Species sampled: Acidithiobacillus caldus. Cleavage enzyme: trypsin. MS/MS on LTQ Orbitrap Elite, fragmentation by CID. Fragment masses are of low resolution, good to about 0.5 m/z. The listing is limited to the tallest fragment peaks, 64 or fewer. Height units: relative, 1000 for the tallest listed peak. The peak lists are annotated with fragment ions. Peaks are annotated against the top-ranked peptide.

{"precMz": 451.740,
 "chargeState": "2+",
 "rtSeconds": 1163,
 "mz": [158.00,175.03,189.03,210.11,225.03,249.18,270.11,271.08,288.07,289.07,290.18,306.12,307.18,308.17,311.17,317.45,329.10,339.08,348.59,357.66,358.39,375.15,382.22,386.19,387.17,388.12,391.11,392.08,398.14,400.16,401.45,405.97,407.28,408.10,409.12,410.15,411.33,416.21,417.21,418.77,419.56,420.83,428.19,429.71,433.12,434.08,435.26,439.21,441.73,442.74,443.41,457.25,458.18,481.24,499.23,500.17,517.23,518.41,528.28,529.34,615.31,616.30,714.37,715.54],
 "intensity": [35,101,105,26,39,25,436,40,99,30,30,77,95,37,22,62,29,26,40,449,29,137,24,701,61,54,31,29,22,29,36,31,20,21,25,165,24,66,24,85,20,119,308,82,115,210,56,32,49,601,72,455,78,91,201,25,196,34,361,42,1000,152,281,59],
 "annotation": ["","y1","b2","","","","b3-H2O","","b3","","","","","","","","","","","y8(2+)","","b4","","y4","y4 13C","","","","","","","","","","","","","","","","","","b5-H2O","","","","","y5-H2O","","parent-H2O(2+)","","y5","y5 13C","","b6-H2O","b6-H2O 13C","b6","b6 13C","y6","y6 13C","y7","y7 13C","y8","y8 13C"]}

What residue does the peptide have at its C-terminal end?
Arginine [R].

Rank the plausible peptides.
TSVSAAPGGR
Assignment confidence: secure

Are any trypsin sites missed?
None.